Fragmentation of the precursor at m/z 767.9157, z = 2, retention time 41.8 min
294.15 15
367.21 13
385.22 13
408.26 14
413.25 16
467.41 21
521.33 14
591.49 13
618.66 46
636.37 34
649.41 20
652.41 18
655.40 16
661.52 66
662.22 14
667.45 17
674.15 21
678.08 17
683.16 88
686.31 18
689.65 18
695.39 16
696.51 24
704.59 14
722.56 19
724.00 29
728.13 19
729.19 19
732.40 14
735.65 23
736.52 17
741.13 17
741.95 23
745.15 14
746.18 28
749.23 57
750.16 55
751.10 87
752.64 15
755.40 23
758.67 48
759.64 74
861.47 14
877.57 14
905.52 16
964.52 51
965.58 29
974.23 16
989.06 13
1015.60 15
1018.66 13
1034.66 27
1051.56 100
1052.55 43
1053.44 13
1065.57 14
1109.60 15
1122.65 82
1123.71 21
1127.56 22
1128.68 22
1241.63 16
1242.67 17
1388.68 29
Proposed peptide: AVELASSNNKLNFK
Assignment confidence: very strong
PTMs: none
Intensity explained: 42%
Cleavages seen: 12 of 13
Order taken from the database: none
Assigned peaks:
294.15 15 y2
367.21 13 ?
385.22 13 a4
408.26 14 y3
413.25 16 b4
467.41 21 ?
521.33 14 y4
591.49 13 ?
618.66 46 y11 2+
636.37 34 ?
649.41 20 y5
652.41 18 ?
655.40 16 ?
661.52 66 ?
662.22 14 ?
667.45 17 ?
674.15 21 ?
678.08 17 ?
683.16 88 y12 2+
686.31 18 ?
689.65 18 ?
695.39 16 ?
696.51 24 ?
704.59 14 ?
722.56 19 ?
724.00 29 ?
728.13 19 ?
729.19 19 ?
732.40 14 y13 2+
735.65 23 ?
736.52 17 ?
741.13 17 ?
741.95 23 ?
745.15 14 ?
746.18 28 ?
749.23 57 ?
750.16 55 ?
751.10 87 ?
752.64 15 ?
755.40 23 b8-NH3
758.67 48 precursor-H2O 2+
759.64 74 ?
861.47 14 ?
877.57 14 y7
905.52 16 ?
964.52 51 y8
965.58 29 y8 isotope
974.23 16 ?
989.06 13 ?
1015.60 15 ?
1018.66 13 ?
1034.66 27 ?
1051.56 100 y9
1052.55 43 y9 isotope
1053.44 13 ?
1065.57 14 ?
1109.60 15 b11-H2O
1122.65 82 y10
1123.71 21 y10 isotope
1127.56 22 b11
1128.68 22 ?
1241.63 16 b12
1242.67 17 ?
1388.68 29 b13

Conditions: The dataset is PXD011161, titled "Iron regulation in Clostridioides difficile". The sample comes from Clostridioides difficile 050-P50-2011. For digestion, trypsin was used. The spectra come from LTQ Orbitrap Elite, and fragmentation was by CID. Fragments were measured at unit resolution, so match them within 0.5 m/z.